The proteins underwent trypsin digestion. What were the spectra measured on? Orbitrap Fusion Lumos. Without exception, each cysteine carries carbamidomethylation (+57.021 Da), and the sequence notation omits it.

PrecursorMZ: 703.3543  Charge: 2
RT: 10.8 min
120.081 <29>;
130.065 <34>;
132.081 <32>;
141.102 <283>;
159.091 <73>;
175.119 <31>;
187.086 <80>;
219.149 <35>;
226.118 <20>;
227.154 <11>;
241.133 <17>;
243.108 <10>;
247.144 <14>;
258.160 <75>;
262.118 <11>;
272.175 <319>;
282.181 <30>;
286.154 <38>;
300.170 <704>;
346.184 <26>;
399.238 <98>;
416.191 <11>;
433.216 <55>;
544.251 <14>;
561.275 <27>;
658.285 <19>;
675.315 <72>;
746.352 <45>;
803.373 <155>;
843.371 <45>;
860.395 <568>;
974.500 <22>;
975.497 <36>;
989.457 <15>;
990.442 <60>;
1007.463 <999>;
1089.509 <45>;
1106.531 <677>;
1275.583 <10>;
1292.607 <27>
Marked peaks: 175.119 = y1 +R, 346.184 = y3 +GN, 433.216 = y4 +S, 561.275 = y5 +Q, 675.315 = y6 +N, 746.352 = y7 +A, 803.373 = y8 +G, 860.395 = y9 +G, 1007.463 = y10 +F, 1106.531 = y11 +V, 1292.607 = y12 +W, 300.170 = b2 +IW, 399.238 = b3 +V, 416.191 = y4-NH3, 544.251 = y5-NH3, 658.285 = y6-NH3, 843.371 = y9-NH3, 989.457 = y10-H2O, 990.442 = y10-NH3, 1089.509 = y11-NH3, 1275.583 = y12-NH3, 272.175 = a2, 219.149 = int. VF-CO, 243.108 = int. NQ, 247.144 = int. VF, 258.160 = int. WV-CO, 262.118 = int. FGG, 286.154 = int. WV, 120.081 = imm. F, 159.091 = imm. W
Possible peptides:
#1 IWVFGGANQSGNR [99%]
Calculated monoisotopic mass: 1404.6898 Da | Precursor mass error: +3.0 ppm